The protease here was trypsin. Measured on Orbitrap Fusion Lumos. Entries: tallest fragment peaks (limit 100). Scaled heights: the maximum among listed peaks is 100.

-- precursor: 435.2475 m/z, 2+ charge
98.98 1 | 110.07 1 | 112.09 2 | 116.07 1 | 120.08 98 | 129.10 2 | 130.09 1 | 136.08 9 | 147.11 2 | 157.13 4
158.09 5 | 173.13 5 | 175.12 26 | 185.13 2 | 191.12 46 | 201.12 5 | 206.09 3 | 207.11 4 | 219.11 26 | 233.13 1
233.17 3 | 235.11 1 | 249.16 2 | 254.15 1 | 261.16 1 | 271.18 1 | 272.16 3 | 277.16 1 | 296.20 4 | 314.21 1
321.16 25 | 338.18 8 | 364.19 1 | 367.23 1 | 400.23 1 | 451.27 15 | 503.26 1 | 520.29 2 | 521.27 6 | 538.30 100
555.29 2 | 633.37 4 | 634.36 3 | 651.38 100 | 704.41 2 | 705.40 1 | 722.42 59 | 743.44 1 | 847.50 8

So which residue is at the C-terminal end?
Arginine, i.e. R.

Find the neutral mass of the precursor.
The m/z less the proton mass (1.00728), all multiplied by 2, is 868.480 Da.

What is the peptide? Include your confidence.
* FAISLYR (99%)

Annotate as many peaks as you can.
175.12 is y1, 338.18 is y2, 451.27 is y3, 538.30 is y4, 651.38 is y5, 722.42 is y6, 219.11 is b2, 158.09 is y1-NH3, 321.16 is y2-NH3, 520.29 is y4-H2O, 521.27 is y4-NH3, 633.37 is y5-H2O, 634.36 is y5-NH3, 704.41 is y6-H2O, 191.12 is a2, 157.13 is int. AI-CO, 173.13 is int. IS-CO, 185.13 is int. AI, 201.12 is int. IS, 249.16 is int. LY-CO, 277.16 is int. LY, 296.20 is int. ISL-H2O, 314.21 is int. ISL, 364.19 is int. SLY, 112.09 is imm(R-NH3), 120.08 is imm(F), 136.08 is imm(Y)

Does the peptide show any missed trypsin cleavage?
None.

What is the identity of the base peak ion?
m/z 651.38 represents y5, namely the last 5 residues (ISLYR), charge 1+.

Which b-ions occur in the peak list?
b2.

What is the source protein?
Serpin domain-containing protein (g.33795, A0A1B6FEJ6, Cuerna arida), residues 63 to 69; number of other genes with the same peptide: 1.